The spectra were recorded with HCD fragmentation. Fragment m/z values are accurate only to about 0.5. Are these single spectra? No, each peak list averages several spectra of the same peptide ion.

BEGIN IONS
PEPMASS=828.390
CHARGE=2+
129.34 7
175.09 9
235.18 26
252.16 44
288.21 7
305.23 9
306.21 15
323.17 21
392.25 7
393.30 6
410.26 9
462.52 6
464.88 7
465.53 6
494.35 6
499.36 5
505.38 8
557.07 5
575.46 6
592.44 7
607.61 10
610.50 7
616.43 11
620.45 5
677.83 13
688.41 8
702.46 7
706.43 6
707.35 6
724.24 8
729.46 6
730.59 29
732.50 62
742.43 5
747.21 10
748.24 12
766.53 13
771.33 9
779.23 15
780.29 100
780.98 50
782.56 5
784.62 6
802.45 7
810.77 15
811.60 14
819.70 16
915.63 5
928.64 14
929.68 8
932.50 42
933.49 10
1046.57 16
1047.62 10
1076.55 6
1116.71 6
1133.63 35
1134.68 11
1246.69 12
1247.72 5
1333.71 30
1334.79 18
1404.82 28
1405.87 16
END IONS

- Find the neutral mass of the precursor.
  The value is 1654.765 Da, the product of (m/z − 1.00728) and 2.

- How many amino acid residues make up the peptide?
  Peptide length = 16 residues.

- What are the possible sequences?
  NHASLSNPTNSAASER
Conf.: firm
Other contenders: none in contention

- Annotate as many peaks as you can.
  175.09 y1; 620.45 y6; 932.50 y9; 1046.57 y10; 1133.63 y11; 1246.69 y12; 1333.71 y13; 1404.82 y14; 771.33 y15^2; 252.16 b2; 323.17 b3; 410.26 b4; 610.50 b6; 915.63 y9-NH3; 1116.71 y11-NH3; 235.18 b2-NH3; 305.23 b3-H2O; 306.21 b3-NH3; 392.25 b4-H2O; 505.38 b5-H2O; 592.44 b6-H2O; 706.43 b7-H2O; 707.35 b7-NH3; 732.50 b15-H2O^2; 819.70 precursor-H2O^2; 933.49 y9+i; 1047.62 y10+i; 1134.68 y11+i; 1334.79 y13+i; 1405.87 y14+i

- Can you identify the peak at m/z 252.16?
  m/z 252.16 is labelled b2, which refers to the first 2 residues (NH), charge 1+.